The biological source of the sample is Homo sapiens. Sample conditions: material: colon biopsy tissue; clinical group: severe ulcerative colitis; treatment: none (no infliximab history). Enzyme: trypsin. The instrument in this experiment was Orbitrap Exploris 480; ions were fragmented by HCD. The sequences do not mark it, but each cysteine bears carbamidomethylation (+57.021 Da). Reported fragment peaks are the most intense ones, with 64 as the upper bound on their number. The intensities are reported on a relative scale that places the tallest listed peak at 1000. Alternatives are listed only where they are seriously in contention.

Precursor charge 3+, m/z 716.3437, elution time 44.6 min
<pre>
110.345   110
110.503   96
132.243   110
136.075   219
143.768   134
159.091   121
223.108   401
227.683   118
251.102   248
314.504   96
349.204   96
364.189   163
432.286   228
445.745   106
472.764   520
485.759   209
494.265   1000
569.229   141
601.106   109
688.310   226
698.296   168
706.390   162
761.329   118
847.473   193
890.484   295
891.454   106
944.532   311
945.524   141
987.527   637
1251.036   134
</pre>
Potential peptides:
- SYLMTNYESAPPSPQYK(carb)K, 0.35
- SYLMTNYESAPPSPQYKK(carb), 0.05
Positional isomers that this scan does not fully resolve.
Neutral mass: 2146.009 Da
Matched peaks (top candidate):
<pre>
110.345   110 = unassigned
110.503   96 = unassigned
132.243   110 = unassigned
136.075   219 = imm. Y
143.768   134 = unassigned
159.091   121 = unassigned
223.108   401 = a2
227.683   118 = unassigned
251.102   248 = b2
314.504   96 = unassigned
349.204   96 = unassigned
364.189   163 = b3
432.286   228 = unassigned
445.745   106 = y7^2
472.764   520 = unassigned
485.759   209 = y8-NH3^2
494.265   1000 = y8^2
569.229   141 = unassigned
601.106   109 = unassigned
688.310   226 = unassigned
698.296   168 = unassigned
706.390   162 = y5
761.329   118 = unassigned
847.473   193 = unassigned
890.484   295 = y7
891.454   106 = unassigned
944.532   311 = unassigned
945.524   141 = unassigned
987.527   637 = y8
1251.036   134 = unassigned
</pre>